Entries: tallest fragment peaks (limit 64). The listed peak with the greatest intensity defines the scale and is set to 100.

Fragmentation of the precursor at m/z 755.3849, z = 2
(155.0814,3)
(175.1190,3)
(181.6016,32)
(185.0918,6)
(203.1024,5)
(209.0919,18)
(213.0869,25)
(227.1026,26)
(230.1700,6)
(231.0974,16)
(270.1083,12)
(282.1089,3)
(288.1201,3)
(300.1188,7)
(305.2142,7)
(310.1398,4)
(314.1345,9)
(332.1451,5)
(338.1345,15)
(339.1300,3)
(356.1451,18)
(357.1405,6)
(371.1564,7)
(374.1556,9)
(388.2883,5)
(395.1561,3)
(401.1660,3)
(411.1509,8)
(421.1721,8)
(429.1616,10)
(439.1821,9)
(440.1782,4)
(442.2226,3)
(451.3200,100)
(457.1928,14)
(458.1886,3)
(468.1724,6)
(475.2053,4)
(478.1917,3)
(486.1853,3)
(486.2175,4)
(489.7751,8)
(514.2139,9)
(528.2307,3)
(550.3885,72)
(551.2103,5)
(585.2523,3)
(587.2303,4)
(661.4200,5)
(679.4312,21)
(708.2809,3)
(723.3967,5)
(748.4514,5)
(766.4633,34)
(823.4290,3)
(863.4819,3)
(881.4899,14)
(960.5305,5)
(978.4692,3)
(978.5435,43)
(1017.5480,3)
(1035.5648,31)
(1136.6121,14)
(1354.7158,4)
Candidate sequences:
- [+42.0106]-TTETGPDSEVK[+304.2071] (confident)
Modifications: acetylation on the N-terminus and a TMTpro tag on K11 | Chemical formula: C57[13C]7H105N13[15N]2O26 | Calculated monoisotopic mass: 1508.7531 Da | Mass error: +1.4 ppm | Explained intensity: 77% | Bond coverage: 8 of 10 | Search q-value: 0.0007 | Protein's organism: Mus musculus | Observed mass: 1508.755 Da | Residues the ladder does not order: T1-E3
Labelled peaks:
(155.0814,3) int(GP)
(175.1190,3) unknown
(181.6016,32) unknown
(185.0918,6) int(PD-CO)
(203.1024,5) int(TE-CO)
(209.0919,18) unknown
(213.0869,25) int(PD)
(227.1026,26) b2-H2O
(230.1700,6) unknown
(231.0974,16) int(TE)
(270.1083,12) int(GPD)
(282.1089,3) int(PDS-H2O)
(288.1201,3) int(ETG)
(300.1188,7) int(PDS)
(305.2142,7) intact tag
(310.1398,4) unknown
(314.1345,9) int(TET-H2O)
(332.1451,5) int(TET)
(338.1345,15) unknown
(339.1300,3) unknown
(356.1451,18) b3-H2O
(357.1405,6) int(GPDS)
(371.1564,7) int(TGPD)
(374.1556,9) b3
(388.2883,5) unknown
(395.1561,3) unknown
(401.1660,3) unknown
(411.1509,8) unknown
(421.1721,8) unknown
(429.1616,10) int(PDSE)
(439.1821,9) unknown
(440.1782,4) unknown
(442.2226,3) unknown
(451.3200,100) y1
(457.1928,14) b4-H2O
(458.1886,3) unknown
(468.1724,6) unknown
(475.2053,4) b4
(478.1917,3) unknown
(486.1853,3) unknown
(486.2175,4) unknown
(489.7751,8) y6^2+
(514.2139,9) b5-H2O
(528.2307,3) int(PDSEV)
(550.3885,72) y2
(551.2103,5) unknown
(585.2523,3) unknown
(587.2303,4) unknown
(661.4200,5) y3-H2O
(679.4312,21) y3
(708.2809,3) unknown
(723.3967,5) unknown
(748.4514,5) y4-H2O
(766.4633,34) y4
(823.4290,3) unknown
(863.4819,3) y5-H2O
(881.4899,14) y5
(960.5305,5) y6-H2O
(978.4692,3) unknown
(978.5435,43) y6
(1017.5480,3) y7-H2O
(1035.5648,31) y7
(1136.6121,14) y8
(1354.7158,4) unknown

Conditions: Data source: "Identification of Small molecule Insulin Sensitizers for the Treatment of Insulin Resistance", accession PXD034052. Sampled organism(s): Mus musculus. Conditions of this sample: multiplex: pooled TMTpro-16plex channels of mixed experimental conditions. The proteins underwent trypsin digestion. Fragmentation by HCD; spectra measured on Orbitrap Eclipse.